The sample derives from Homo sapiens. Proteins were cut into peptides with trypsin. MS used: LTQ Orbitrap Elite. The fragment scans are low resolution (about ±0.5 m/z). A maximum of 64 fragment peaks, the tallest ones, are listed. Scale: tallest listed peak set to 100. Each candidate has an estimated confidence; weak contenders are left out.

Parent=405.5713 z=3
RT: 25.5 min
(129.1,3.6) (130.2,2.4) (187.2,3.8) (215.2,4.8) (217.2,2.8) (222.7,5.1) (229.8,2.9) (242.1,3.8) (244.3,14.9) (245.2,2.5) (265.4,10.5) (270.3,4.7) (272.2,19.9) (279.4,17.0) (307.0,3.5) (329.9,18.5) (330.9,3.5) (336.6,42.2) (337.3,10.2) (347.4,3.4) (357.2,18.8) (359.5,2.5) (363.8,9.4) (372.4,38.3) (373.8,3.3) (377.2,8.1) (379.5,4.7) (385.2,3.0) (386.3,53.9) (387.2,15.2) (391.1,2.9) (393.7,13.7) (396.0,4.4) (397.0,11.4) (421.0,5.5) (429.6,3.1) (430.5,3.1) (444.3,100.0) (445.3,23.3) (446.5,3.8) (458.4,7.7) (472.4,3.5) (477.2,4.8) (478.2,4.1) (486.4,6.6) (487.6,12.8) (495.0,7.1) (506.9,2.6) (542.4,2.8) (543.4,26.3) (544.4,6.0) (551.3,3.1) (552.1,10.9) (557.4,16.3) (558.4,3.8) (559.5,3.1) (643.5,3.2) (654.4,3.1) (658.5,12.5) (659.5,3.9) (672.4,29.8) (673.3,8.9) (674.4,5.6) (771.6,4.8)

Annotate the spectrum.
mz,ion
244.3,b2
279.4,y5(2+) or b5(2+)
329.9,y6(2+) or b6(2+)
357.2,b3
377.2,b7-18(2+)
386.3,b7(2+)
444.3,y4
445.3,y4 iso1
486.4,y9(2+)
557.4,y5 or b5
658.5,y6 or b6

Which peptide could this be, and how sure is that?
NELAETLALLK 0.98

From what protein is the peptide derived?
Remodeling and spacing factor 1 (RSF1, Q96T23), residues 196 to 206.

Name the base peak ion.
Peak at m/z 444.3, assigned y4: the last 4 residues (ALLK), charge 1+.